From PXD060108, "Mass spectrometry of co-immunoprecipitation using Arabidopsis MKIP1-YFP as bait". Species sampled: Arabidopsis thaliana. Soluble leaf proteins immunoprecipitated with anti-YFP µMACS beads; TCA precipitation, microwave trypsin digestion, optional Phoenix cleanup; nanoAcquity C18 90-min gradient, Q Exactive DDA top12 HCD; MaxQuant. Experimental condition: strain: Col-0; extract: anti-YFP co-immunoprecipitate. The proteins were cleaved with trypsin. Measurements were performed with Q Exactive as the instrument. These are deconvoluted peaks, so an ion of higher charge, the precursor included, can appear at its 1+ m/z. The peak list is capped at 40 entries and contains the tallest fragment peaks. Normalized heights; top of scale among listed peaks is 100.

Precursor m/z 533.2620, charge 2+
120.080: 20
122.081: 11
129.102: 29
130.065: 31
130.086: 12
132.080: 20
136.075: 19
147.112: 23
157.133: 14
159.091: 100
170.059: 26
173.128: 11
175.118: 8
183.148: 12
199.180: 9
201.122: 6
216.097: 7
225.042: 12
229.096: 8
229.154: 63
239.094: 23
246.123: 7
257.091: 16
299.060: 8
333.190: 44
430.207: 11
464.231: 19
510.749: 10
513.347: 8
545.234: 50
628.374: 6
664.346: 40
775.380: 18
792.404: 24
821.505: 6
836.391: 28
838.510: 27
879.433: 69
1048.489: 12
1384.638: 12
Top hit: WSQSLMWK
Estimated probability: 99%
Share of listed intensity explained: 47% | Bonds covered: 6 of 7 | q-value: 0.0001 | Precursor neutral mass: 1064.509 Da
Fragment annotation: 129.10 is y1-H2O | 130.09 is y1-NH3 | 147.11 is y1 | 159.09 is imm(W) | 173.13 is internal SL-CO | 201.12 is internal SL | 216.10 is internal SQ | 246.12 is a2 | 333.19 is y2 | 464.23 is y3 | 664.35 is y5 | 775.38 is y6-NH3 | 792.40 is y6 | 879.43 is y7